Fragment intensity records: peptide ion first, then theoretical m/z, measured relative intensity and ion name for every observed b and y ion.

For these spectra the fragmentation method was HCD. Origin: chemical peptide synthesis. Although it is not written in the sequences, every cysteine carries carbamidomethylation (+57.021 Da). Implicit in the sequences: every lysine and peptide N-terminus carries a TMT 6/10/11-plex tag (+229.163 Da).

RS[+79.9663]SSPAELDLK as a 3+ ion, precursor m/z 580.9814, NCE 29
1188.667;4 (y9)
1101.635;3 (y8)
1024.466;3 (b7)
1014.603;31 (y7)
917.551;8 (y6)
846.513;19 (y5)
727.334;11 (b4)
717.471;40 (y4)
683.334;14 (b10(2+))
626.792;75 (b9(2+))
604.387;93 (y3)
569.279;67 (b8(2+))
512.737;100 (b7(2+))
507.805;28 (y7(2+))
489.360;81 (y2)
448.215;34 (b6(2+))
412.697;5 (b5(2+))
376.276;65 (y1)
364.171;33 (b4(2+))
359.239;4 (y4(2+))
320.654;3 (b3(2+))
277.138;16 (b2(2+))
193.639;3 (b1(2+))

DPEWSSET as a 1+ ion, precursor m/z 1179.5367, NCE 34
1060.479;6 (b7)
931.436;5 (b6)
844.404;10 (b5)
835.347;4 (y7)
757.372;15 (b4)
609.251;1 (y5)
571.292;47 (b3)
442.250;6 (b2)
345.197;100 (b1)

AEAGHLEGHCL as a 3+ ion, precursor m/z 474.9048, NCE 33
994.516;18 (b8)
937.494;8 (b7)
865.398;1 (y7)
808.451;8 (b6)
728.340;19 (y6)
695.367;25 (b5)
646.306;3 (b10(2+))
615.255;19 (y5)
566.291;49 (b9(2+))
558.308;100 (b4)
501.287;15 (b3)
497.761;42 (b8(2+))
486.213;9 (y4)
469.251;28 (b7(2+))
461.714;2 (y8(2+))
433.203;8 (y7(2+))
430.250;16 (b2)
429.191;8 (y3)
404.729;17 (b6(2+))
364.673;1 (y6(2+))
348.187;84 (b5(2+))
301.207;4 (b1)
292.133;46 (y2)
132.102;4 (y1)

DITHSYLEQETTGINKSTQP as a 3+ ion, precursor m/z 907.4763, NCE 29
1445.711;7 (b10)
1404.753;11 (y11)
1275.711;16 (y10)
1239.150;12 (b18(2+))
1188.610;28 (b8)
1174.663;27 (y9)
1145.110;12 (b16(2+))
1073.615;27 (y8)
1059.567;29 (b7)
1016.594;8 (y7)
946.483;17 (b6)
909.460;17 (b14(2+))
903.510;42 (y6)
852.918;18 (b13(2+))
824.407;12 (b12(2+))
789.467;18 (y5)
783.420;22 (b5)
773.883;36 (b11(2+))
723.359;100 (b10(2+))
696.388;21 (b4)
658.838;81 (b9(2+))
594.809;78 (b8(2+))
559.329;14 (b3)
530.287;54 (b7(2+))
473.745;56 (b6(2+))
392.214;42 (b5(2+))
348.698;9 (b4(2+))
345.197;12 (b1)
116.071;9 (y1)

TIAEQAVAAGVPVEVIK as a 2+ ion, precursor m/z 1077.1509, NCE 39
1710.000;2 (y15)
1565.874;1 (b14)
1509.920;2 (y13)
1381.862;5 (y12)
1310.824;7 (y11)
1240.710;21 (b11)
1211.756;16 (y10)
1141.641;33 (b10)
1140.719;14 (y9)
1084.620;21 (b9)
1069.682;18 (y8)
1013.583;37 (b8)
1012.660;6 (y7)
942.546;55 (b7)
913.592;100 (y6)
843.477;83 (b6)
816.539;3 (y5)
772.440;69 (b5)
755.464;2 (y13(2+))
717.471;24 (y4)
644.382;59 (b4)
588.428;33 (y3)
515.339;48 (b3)
489.360;53 (y2)
444.302;51 (b2)
376.276;90 (y1)
331.218;56 (b1)